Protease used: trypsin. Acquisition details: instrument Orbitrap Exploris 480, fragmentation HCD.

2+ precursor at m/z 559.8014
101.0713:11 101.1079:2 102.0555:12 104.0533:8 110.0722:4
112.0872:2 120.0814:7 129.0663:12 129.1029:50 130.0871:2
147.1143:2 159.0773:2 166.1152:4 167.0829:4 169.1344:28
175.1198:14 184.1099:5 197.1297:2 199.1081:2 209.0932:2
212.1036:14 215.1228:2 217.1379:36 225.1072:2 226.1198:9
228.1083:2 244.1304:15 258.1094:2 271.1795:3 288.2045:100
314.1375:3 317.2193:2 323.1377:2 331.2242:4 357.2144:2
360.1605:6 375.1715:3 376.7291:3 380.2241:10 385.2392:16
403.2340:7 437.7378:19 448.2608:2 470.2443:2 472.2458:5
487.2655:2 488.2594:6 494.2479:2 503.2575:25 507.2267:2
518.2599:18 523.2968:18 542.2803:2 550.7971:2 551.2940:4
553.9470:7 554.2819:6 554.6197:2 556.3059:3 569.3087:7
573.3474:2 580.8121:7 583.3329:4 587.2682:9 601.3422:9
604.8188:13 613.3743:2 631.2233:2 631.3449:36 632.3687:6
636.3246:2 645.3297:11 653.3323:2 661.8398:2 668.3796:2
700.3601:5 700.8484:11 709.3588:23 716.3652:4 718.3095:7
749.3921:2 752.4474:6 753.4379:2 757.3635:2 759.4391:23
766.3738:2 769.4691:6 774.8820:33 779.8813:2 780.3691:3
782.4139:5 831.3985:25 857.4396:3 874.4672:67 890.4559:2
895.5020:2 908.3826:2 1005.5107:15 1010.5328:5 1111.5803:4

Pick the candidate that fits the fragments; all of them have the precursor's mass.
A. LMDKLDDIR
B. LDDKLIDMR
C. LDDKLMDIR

A - LMDKLDDIR.

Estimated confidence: almost certain
Fragment assignments: 101.1079 [immonium K]; 104.0533 [immonium M]; 112.0872 [immonium R-NH3]; 175.1198 [y1]; 217.1379 [a2]; 244.1304 [internal DK]; 271.1795 [y2-NH3]; 288.2045 [y2]; 357.2144 [internal DKL]; 360.1605 [b3]; 375.1715 [internal MDK]; 380.2241 [y6++]; 403.2340 [y3]; 437.7378 [y7++]; 470.2443 [b4-H2O]; 472.2458 [internal DKLD]; 488.2594 [b4]; 494.2479 [y8-H2O++]; 503.2575 [y8++]; 518.2599 [y4]; 550.7971 [precursor-H2O++]; 573.3474 [a5]; 583.3329 [b5-H2O]; 601.3422 [b5]; 631.3449 [y5]; 716.3652 [b6]; 759.4391 [y6]; 831.3985 [b7]; 857.4396 [y7-NH3]; 874.4672 [y7]; 1005.5107 [y8]